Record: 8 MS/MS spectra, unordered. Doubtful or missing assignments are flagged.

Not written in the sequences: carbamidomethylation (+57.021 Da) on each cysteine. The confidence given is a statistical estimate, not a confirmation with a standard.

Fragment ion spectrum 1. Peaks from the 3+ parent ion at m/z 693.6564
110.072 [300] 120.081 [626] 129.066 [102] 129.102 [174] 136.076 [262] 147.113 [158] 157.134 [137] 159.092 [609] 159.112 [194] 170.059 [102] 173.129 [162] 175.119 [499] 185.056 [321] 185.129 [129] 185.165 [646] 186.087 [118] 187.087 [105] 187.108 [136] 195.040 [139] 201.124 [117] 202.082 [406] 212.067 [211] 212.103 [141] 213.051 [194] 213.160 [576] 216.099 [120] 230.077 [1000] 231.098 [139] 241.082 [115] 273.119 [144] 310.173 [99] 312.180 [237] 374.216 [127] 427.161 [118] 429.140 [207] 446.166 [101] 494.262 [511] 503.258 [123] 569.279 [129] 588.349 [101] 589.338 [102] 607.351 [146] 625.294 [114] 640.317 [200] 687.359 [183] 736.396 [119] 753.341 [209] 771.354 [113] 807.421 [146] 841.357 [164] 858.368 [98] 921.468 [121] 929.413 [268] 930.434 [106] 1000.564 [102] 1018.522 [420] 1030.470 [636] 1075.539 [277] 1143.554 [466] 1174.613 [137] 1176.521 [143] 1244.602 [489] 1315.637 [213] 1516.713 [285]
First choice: DNFSVSNATLTAW(diox)HEQAR, very likely
Matched peaks:
175.119,y(1)
374.216,y(3)
503.258,y(4)
640.317,y(5)
1030.470,y(8)
1143.554,y(9)
1244.602,y(10)
1315.637,y(11)
1516.713,y(13)
230.077,b(2)
841.357,y(6)-NH3
212.067,b(2)-H2O
213.051,b(2)-NH3
446.166,b(4)-H2O
202.082,a(2)
159.112,int. SV-CO
186.087,int. NA
187.108,int. SV
273.119,int. SNA
110.072,imm(H)
120.081,imm(F)
159.092,imm(W)

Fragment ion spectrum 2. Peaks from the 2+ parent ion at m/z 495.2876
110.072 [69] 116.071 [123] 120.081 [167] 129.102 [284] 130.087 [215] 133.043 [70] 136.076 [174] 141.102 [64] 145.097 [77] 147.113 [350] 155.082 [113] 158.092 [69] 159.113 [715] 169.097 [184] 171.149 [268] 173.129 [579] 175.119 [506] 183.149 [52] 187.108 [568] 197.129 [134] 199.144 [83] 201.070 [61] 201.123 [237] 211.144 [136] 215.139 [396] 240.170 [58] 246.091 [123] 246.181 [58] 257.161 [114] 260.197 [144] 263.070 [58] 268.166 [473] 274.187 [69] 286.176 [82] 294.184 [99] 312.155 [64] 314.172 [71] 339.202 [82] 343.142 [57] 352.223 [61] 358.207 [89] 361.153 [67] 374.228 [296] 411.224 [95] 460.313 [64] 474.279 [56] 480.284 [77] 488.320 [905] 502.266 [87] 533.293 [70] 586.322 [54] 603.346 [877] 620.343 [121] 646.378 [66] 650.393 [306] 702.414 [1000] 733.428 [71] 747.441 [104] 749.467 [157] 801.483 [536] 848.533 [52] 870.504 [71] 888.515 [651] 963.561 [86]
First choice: ELPGIAYVK, likely
Matched peaks:
147.113,y(1)
246.181,y(2)
480.284,y(4)
650.393,y(6)
747.441,y(7)
374.228,y(7)++
129.102,y(1)-H2O
130.087,y(1)-NH3
215.139,a(2)
136.076,imm(Y)

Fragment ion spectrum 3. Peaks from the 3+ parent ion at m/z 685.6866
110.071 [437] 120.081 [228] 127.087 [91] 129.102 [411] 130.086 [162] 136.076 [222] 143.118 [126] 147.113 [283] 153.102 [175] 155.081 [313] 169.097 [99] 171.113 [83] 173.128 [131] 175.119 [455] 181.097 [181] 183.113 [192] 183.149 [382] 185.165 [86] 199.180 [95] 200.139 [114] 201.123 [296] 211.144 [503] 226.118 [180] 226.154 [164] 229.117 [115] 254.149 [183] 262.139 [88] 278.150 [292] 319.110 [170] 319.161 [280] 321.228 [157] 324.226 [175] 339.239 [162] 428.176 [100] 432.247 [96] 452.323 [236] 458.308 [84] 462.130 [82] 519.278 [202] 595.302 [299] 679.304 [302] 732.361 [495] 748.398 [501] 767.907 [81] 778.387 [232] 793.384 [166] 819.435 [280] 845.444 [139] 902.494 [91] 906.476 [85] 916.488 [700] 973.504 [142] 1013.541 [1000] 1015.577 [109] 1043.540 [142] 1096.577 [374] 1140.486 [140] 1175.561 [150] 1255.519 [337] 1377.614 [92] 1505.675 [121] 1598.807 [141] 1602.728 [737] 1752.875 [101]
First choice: KPLLPGASDSDQLHCIFR at M+1, near certain
Matched peaks:
175.119,y(1)
595.302,y(4)
732.361,y(5)
845.444,y(6)
973.504,y(7)
1175.561,y(9)
1377.614,y(11)
1505.675,y(13)
1602.728,y(14)
226.154,b(2)
339.239,b(3)
452.323,b(4)
321.228,b(3)-H2O
226.118,int. PGA
324.226,int. PLL
428.176,int. PGASD
110.071,imm(H)
120.081,imm(F)

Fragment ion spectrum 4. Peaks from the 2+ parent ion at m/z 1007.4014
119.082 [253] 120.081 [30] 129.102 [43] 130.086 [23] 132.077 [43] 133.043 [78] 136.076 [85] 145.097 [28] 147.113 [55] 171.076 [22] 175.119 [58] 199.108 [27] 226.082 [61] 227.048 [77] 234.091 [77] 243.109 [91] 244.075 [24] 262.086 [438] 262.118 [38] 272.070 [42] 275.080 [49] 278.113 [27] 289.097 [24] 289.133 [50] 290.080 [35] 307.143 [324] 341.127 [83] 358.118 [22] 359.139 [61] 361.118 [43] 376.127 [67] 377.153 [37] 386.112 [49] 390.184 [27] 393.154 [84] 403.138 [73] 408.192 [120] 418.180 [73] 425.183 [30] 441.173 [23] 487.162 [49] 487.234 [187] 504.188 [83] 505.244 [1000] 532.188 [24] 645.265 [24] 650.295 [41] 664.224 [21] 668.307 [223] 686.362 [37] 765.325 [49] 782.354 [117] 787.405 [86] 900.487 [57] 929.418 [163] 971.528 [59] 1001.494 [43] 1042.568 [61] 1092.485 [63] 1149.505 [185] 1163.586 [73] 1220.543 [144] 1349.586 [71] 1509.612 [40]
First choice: TCNQCEAGYFNYPTCK at M+1, near certain
Matched peaks:
147.113,y(1)
307.143,y(2)
408.192,y(3)
505.244,y(4)
668.307,y(5)
782.354,y(6)
929.418,y(7)
1092.485,y(8)
1149.505,y(9)
1220.543,y(10)
1349.586,y(11)
1509.612,y(12)
262.086,b(2)
376.127,b(3)
504.188,b(4)
664.224,b(5)
129.102,y(1)-H2O
130.086,y(1)-NH3
289.133,y(2)-H2O
390.184,y(3)-H2O
487.234,y(4)-H2O
650.295,y(5)-H2O
765.325,y(6)-NH3
244.075,b(2)-H2O
358.118,b(3)-H2O
487.162,b(4)-NH3
234.091,a(2)
199.108,int. PT
243.109,int. NQ
262.118,int. FN
272.070,int. CE-H2O
275.080,int. CN
278.113,int. NY
289.097,int. QC
290.080,int. CE
341.127,int. PTC-H2O
359.139,int. PTC
361.118,int. CEA
403.138,int. CNQ
425.183,int. YFN
120.081,imm(F)
133.043,imm(C(cam))
136.076,imm(Y)

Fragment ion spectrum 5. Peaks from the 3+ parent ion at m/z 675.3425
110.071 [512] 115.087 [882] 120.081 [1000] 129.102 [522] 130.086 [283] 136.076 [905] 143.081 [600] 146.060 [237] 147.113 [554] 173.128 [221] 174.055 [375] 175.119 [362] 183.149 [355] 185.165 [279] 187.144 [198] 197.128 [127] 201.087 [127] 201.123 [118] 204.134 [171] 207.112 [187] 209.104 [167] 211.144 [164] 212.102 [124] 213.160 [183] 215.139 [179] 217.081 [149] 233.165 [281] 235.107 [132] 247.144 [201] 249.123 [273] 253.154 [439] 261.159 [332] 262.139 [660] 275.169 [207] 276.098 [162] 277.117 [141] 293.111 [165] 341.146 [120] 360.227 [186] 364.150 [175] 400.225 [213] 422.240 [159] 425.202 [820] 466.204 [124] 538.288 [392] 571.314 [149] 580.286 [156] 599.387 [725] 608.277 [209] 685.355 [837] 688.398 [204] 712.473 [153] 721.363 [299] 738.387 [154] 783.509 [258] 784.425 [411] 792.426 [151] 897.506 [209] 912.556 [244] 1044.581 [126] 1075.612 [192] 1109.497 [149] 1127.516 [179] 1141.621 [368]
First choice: AAEQAHLW(kyn)SELVFLYDK, very likely
Matched peaks:
147.113,y(1)
262.139,y(2)
425.202,y(3)
538.288,y(4)
685.355,y(5)
784.425,y(6)
897.506,y(7)
143.081,b(2)
608.277,b(6)
721.363,b(7)
1127.516,b(10)
129.102,y(1)-H2O
130.086,y(1)-NH3
1109.497,b(10)-H2O
115.087,a(2)
580.286,a(6)
185.165,int. LV-CO
201.087,int. AE
209.104,int. AH
213.160,int. LV
217.081,int. SE
233.165,int. FL-CO
247.144,int. VF
261.159,int. FL
360.227,int. LVF
466.204,int. EQAH
110.071,imm(H)
120.081,imm(F)
136.076,imm(Y)

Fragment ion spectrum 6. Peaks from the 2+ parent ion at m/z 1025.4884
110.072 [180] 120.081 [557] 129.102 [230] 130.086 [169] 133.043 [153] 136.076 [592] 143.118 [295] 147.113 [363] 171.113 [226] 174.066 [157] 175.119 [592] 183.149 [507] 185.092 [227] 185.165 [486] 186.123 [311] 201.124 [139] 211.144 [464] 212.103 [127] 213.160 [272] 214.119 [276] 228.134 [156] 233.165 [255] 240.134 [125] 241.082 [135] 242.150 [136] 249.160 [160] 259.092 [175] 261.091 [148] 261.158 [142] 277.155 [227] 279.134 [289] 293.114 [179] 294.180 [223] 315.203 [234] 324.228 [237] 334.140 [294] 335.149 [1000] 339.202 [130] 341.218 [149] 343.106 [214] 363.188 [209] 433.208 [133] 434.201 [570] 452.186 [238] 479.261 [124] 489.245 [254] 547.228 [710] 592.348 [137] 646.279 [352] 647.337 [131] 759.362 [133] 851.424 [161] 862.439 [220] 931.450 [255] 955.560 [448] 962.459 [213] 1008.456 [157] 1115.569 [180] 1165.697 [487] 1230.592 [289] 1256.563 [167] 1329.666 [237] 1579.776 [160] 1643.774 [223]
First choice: IFGNGFNSTFNGFGNLSEK, likely
Matched peaks:
147.113,y(1)
363.188,y(3)
647.337,y(6)
851.424,y(8)
261.158,b(2)
489.245,b(5)
1256.563,b(12)
129.102,y(1)-H2O
130.086,y(1)-NH3
233.165,a(2)
120.081,imm(F)

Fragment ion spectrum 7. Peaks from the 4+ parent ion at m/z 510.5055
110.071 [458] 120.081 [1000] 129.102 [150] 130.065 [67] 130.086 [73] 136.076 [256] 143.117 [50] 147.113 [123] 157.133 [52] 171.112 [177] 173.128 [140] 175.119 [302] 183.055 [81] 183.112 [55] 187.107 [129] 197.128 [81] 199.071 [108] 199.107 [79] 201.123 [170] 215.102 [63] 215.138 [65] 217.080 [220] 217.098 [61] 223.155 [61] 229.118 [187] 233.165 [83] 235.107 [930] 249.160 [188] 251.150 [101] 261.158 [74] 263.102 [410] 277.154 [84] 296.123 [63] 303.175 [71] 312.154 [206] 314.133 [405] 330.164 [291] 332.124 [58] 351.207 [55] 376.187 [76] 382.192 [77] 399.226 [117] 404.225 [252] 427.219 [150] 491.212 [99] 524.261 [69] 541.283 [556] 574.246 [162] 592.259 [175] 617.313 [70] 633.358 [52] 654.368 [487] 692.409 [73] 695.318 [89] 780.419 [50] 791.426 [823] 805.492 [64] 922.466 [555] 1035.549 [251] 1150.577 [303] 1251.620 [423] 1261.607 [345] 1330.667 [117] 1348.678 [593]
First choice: N(deam)FLDTVPTDIMHLHTQR, very likely
Matched peaks:
175.119,y(1)
303.175,y(2)
404.225,y(3)
541.283,y(4)
654.368,y(5)
791.426,y(6)
922.466,y(7)
1035.549,y(8)
1150.577,y(9)
1251.620,y(10)
1348.678,y(11)
263.102,b(2)
376.187,b(3)
491.212,b(4)
592.259,b(5)
524.261,y(4)-NH3
617.313,y(10)-H2O++
1330.667,y(11)-H2O
574.246,b(5)-H2O
235.107,a(2)
171.112,int. PT-CO
173.128,int. TV-CO
183.112,int. TV-H2O
197.128,int. VP
199.071,int. DT-H2O
199.107,int. PT
201.123,int. TV
217.080,int. DT
223.155,int. HL-CO
229.118,int. LD
233.165,int. FL-CO
251.150,int. HL
261.158,int. FL
296.123,int. PTD-H2O
312.154,int. LDT-H2O
314.133,int. PTD
330.164,int. LDT
382.192,int. IMH
399.226,int. TVPT
427.219,int. PTDI
695.318,int. PTDIMH
110.071,imm(H)
120.081,imm(F)

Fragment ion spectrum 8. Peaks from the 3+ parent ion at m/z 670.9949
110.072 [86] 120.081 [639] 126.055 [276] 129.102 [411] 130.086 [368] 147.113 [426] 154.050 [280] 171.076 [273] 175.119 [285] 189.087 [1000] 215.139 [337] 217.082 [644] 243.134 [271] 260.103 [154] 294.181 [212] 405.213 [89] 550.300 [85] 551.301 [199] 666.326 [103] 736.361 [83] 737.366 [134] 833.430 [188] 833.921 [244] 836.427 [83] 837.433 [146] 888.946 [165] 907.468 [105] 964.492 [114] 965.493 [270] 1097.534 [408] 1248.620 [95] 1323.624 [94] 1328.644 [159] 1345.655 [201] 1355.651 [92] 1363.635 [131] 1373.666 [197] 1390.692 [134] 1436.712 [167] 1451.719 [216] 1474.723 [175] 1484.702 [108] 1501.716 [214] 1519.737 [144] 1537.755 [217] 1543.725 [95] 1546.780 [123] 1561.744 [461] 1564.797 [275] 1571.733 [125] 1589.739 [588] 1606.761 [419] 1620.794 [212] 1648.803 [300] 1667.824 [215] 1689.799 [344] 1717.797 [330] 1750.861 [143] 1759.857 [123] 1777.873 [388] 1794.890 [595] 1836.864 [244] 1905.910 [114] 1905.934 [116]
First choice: not identified

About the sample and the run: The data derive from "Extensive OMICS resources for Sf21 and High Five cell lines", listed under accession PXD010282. The study covers Spodoptera frugiperda and Trichoplusia ni. Proteogenomic resource study building genome assemblies and gene predictions for the insect cell lines Sf21 (Spodoptera frugiperda) and High Five (Trichoplusia ni). Deep proteomes of each cell line were acquired to validate predicted genes; there is no experimental treatment. Digestion: trypsin. Multiply charged fragments may be listed at their singly charged m/z, since the data were charge-deconvoluted.